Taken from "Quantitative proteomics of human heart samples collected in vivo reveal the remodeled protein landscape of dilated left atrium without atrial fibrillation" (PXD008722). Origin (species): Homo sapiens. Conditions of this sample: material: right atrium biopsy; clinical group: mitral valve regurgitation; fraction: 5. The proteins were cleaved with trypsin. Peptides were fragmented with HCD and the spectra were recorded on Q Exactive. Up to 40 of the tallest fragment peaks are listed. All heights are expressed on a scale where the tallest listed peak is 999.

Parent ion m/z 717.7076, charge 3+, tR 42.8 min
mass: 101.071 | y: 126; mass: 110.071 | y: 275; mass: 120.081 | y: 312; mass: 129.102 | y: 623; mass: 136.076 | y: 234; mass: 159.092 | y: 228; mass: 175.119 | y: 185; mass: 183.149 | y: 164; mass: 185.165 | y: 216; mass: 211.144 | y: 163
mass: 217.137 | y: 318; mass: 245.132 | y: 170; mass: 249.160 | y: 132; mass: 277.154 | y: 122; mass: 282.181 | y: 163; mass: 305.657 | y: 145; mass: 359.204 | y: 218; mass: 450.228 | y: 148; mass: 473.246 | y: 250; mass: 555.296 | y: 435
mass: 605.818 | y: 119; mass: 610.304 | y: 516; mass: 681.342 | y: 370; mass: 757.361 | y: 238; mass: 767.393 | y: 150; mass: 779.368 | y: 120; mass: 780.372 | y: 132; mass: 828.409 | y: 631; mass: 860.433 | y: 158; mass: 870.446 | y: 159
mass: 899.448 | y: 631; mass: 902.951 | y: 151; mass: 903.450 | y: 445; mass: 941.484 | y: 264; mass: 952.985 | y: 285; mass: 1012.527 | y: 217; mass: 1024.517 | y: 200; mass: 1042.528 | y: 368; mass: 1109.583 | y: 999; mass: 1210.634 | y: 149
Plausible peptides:
* KWQAQDLATPLAFAHNPSR | firm
Mods: none
Molecular formula: C97H147N29O27
Calculated mass: 2150.1021 Da
Share of listed intensity explained: 70%
Bond coverage: 12 of 18
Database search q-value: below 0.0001
From protein: NAD-dependent protein deacylase sirtuin-5, mitochondrial (SIRT5, Q9NXA8)
Protein positions: 79-97
Organism: Homo sapiens
Neutral mass: 2150.101 Da
Assigned peaks:
y1	175.119
y3	359.204
y4	473.246
y5	610.304
y5++	305.657
y6	681.342
y7	828.409
y8	899.448
y8++	450.228
y9	1012.527
y10	1109.583
y10++	555.296
y11	1210.634
y11++	605.818
b6	757.361
b7	870.446
b8	941.484
b9	1042.528
b9-H2O	1024.517
internal PL-CO	183.149
internal PL	211.144
internal PLA	282.181
imm. Q	101.071
imm. H	110.071
imm. F	120.081
imm. W	159.092